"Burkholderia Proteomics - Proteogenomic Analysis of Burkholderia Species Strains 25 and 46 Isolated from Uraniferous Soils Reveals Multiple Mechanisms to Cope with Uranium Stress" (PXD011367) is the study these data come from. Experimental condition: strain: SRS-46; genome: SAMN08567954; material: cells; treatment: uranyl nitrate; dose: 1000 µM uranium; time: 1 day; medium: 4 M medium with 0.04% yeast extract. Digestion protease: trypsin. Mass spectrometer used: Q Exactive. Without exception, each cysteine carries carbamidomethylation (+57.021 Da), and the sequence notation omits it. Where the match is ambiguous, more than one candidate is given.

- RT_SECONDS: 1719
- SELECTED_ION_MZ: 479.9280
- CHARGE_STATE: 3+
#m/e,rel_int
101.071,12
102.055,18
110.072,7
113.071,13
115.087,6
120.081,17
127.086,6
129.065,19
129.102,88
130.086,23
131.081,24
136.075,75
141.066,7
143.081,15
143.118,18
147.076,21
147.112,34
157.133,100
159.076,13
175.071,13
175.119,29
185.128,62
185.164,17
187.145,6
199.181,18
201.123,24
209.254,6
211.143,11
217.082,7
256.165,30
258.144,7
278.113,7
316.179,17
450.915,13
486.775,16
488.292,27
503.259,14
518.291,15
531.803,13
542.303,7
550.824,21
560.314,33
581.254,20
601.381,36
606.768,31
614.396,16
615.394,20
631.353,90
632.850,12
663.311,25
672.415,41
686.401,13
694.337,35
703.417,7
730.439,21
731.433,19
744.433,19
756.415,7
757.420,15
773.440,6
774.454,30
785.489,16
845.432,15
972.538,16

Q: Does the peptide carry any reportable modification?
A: No, none to report.

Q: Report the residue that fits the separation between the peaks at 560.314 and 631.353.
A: The two peaks differ by 71.039; this matches alanine (A), residue mass 71.037.

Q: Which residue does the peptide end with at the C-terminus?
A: That is lysine (K).

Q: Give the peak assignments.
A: y1 +K at 147.11; y4 +QRE at 560.31; y5 +A at 631.35; y5^2 at 316.18; y6 +L at 744.43; y8 +DL at 972.54; y8^2 at 486.78; y9^2 +K at 550.82; y11^3 +SY at 450.92; b2 +SS at 175.07; b5 +YKD at 581.25; b6 +L at 694.34; y1-H2O at 129.10; y1-NH3 at 130.09; y2-H2O at 258.14; y4-H2O at 542.30; a2 at 147.08; immonium Q at 101.07; immonium E at 102.06; immonium Y at 136.08

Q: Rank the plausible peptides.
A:
* SSYKDLLAQREK (confidence 99%)